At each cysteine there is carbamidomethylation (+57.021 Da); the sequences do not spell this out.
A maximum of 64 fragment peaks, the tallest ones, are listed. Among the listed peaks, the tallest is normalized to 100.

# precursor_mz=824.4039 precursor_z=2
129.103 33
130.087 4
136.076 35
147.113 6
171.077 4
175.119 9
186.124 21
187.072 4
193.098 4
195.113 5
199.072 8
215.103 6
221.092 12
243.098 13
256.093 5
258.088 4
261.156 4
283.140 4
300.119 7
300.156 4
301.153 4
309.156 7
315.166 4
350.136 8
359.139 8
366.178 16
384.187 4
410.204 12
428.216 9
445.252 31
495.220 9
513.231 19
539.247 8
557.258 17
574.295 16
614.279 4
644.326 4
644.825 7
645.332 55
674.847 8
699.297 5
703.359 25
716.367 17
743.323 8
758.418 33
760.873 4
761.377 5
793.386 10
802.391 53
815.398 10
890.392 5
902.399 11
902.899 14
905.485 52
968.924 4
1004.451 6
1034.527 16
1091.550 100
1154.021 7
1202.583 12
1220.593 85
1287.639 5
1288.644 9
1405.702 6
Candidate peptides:
#1 (+26.02)-TDGKEGEFIAEGGGVR [fairly high]
PTMs: an acetaldehyde adduct on the N-terminus
Calculated monoisotopic mass: 1646.7900 Da
Error: +2.0 ppm
Intensity explained: 63%
Cleavages seen: 12 of 15
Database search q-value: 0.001
Precursor neutral mass: 1646.793 Da
Fragment matches:
  1091.550 y11
  1220.593 y12
  645.332 y7
  905.485 y9
  758.418 y8
  445.252 y5
  703.359 y14++
  186.124 int GK
  557.258 b5
  1034.527 y10
  574.295 y6
  243.098 b2
  410.204 b4-H2O
  1202.583 y12-H2O
  815.398 parent-H2O++
  175.119 y1
  428.216 b4
  674.847 y13++
  539.247 b5-H2O
  743.323 b7
  300.119 b3
  1405.702 y14
  215.103 a2
  761.377 y15++ M+1
  890.392 b8
  301.153 int DGK
  760.873 y15++
  187.072 int EG
  315.166 int GKE
  614.279 b6

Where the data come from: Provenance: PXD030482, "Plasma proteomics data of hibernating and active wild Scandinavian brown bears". The sample under study is from Ursus arctos arctos. Sample conditions: material: blood plasma (EDTA); extract: 50K MWCO filter permeate. Protease for the digest: trypsin. The peptide ions were fragmented by HCD; the mass spectrometer was Q Exactive HF.